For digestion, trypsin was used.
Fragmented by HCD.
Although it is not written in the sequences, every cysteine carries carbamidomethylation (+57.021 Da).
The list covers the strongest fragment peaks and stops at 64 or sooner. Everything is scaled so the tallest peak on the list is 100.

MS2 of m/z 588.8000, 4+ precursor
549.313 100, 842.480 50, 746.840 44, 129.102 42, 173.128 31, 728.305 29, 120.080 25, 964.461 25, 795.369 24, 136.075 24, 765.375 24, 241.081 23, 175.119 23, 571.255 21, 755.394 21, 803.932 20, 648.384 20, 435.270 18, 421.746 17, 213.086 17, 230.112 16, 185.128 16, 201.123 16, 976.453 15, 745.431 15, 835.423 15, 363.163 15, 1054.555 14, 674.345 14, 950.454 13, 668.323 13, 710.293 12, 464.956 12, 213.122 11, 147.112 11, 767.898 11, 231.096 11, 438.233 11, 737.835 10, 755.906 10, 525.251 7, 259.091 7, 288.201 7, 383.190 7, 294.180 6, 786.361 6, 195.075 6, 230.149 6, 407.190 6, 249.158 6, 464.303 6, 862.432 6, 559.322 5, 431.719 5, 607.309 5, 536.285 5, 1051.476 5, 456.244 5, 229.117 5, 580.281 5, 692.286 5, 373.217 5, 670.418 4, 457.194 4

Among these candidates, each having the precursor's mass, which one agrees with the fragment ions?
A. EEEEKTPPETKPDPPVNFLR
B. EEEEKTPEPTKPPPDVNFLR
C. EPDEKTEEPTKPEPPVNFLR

A, i.e. EEEEKTPPETKPDPPVNFLR. Matches among the b and y ions: 14 for A, 10 for B and 9 for C.

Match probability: 0.99
Interpreted peaks:
ion	m/z
imm. F	120.080
y1	175.119
internal-PD	213.086
internal-KT	230.149
a2	231.096
b2-H2O	241.081
b2	259.091
y2	288.201
internal-PPV	294.180
y6++	373.217
internal-PDPP	407.190
y7++	421.746
y3	435.270
internal-KPDP	438.233
internal-EKTP	456.244
y14+++	536.285
y4	549.313
y5	648.384
internal-PETKPD	668.323
b6-H2O	728.305
y6	745.431
b13-H2O++	746.840
y13++	755.394
b14-H2O++	795.369
y14++	803.932
y7	842.480
b17-H2O++	950.454
b9-H2O	1051.476
y9	1054.555